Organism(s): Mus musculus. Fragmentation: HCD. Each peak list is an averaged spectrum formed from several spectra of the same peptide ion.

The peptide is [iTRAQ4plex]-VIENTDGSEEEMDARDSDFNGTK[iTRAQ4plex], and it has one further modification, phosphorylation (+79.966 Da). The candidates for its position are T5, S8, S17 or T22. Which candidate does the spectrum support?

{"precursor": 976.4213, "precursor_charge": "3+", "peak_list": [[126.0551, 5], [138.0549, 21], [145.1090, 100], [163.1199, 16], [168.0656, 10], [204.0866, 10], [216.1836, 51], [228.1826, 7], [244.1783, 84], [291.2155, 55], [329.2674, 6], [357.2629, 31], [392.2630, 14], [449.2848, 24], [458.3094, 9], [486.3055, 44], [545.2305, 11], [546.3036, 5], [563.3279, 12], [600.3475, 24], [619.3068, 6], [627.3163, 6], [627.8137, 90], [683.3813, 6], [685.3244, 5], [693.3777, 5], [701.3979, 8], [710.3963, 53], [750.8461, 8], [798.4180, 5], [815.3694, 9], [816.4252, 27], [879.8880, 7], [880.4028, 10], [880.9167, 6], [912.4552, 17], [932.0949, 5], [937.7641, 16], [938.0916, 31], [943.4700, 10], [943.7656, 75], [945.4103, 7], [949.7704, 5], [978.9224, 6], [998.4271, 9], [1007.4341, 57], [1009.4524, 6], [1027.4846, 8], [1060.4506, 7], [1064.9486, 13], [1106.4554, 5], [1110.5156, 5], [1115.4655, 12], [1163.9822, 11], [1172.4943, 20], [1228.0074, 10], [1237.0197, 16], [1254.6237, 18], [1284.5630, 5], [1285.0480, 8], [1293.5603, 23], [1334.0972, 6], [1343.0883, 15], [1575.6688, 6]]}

Evidence: b5 at 701.3979 and b6 at 816.4252. Fits S8. Does not fit T5. ion(s): y10^2 at 627.8137, y7 at 912.4552 and y10 at 1254.6237 | fits: S8 | does not fit: S17. Take y3 at 449.2848, y10^2 at 627.8137 and y5 at 710.3963: this evidence fits S8 and not T22. The modification lies on S8, hence [iTRAQ4plex]-VIENTDGS[Phospho]EEEMDARDSDFNGTK[iTRAQ4plex].

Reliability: almost certain, 99%
Peak annotations: 145.1090 [intact tag] | 627.8137 [y10^2] | 244.1783 [b1] | 943.7656 [precursor-H3PO4^3] | 1007.4341 [y17-H3PO4^2] | 291.2155 [y1] | 710.3963 [y5] | 216.1836 [a1] | 486.3055 [b3] | 357.2629 [b2] | 816.4252 [b6] | 600.3475 [b4] | 449.2848 [y3] | 1293.5603 [y22-H3PO4^2] | 1172.4943 [y20-H3PO4^2] | 1254.6237 [y10] | 912.4552 [y7] | 1237.0197 [y21-H3PO4^2] | 392.2630 [y2] | 1064.9486 [y18-H3PO4^2] | 1115.4655 [y19-H3PO4^2] | 563.3279 [y4] | 880.4028 [y14^2 M+1] | 815.3694 [y13^2] | 458.3094 [a3] | 701.3979 [b5] | 750.8461 [y12^2] | 1027.4846 [y8] | 879.8880 [y14^2] | 1060.4506 [b18-H3PO4^2] | 1575.6688 [b13-H3PO4] | 329.2674 [a2] | 619.3068 [y10-NH3^2] | 683.3813 [b5-H2O] | 978.9224 [y16-H3PO4^2] | 880.9167 [y14^2 M+2] | 546.3036 [y4-NH3] | 685.3244 [y11^2] | 798.4180 [b6-H2O]